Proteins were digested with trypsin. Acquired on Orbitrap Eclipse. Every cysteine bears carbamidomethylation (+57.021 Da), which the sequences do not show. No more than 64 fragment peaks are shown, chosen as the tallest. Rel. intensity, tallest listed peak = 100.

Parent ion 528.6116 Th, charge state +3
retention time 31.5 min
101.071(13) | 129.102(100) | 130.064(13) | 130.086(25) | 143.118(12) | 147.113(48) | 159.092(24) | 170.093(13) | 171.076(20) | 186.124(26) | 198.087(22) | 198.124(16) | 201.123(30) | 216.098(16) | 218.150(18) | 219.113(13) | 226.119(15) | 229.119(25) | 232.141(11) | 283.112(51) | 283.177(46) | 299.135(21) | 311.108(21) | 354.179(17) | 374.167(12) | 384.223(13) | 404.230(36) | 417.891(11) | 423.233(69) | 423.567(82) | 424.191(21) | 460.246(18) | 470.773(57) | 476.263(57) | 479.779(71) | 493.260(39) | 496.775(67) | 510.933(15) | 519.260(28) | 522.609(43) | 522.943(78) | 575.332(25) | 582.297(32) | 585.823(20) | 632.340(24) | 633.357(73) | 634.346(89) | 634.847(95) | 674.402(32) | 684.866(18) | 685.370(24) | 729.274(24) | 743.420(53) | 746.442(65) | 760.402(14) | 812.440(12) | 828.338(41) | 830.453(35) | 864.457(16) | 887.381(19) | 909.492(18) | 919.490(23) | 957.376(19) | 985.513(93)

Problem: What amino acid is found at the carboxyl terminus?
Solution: The residue is lysine (K).

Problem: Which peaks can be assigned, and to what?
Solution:
y(1) +K 147.11
y(2) +A 218.15
y(3) +W 404.23
y(4) +D 519.26
y(5) +I 632.34
y(6) +Q 760.40
y(8) +PQ 985.51
y(8)++ 493.26
y(10)++ +GK 585.82
y(11)++ +P 634.35
y(11)+++ 423.23
y(12)++ +T 684.87
b(2) +QS 216.10
y(1)-H2O 129.10
y(1)-NH3 130.09
y(2)-NH3 201.12
b(2)-H2O 198.09
b(3)-H2O 299.14
a(1) 101.07
p-H2O+++ 522.61
internal PGK 283.18
internal PQQ 354.18
internal TPGK 384.22
immonium W 159.09
y(11)+++ 13C 423.57
p-H2O+++ 13C 522.94
y(11)++ 13C 634.85
y(12)++ 13C 685.37

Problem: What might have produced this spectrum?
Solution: QSTPGKPQQIDWAK
Confidence in the match: 99%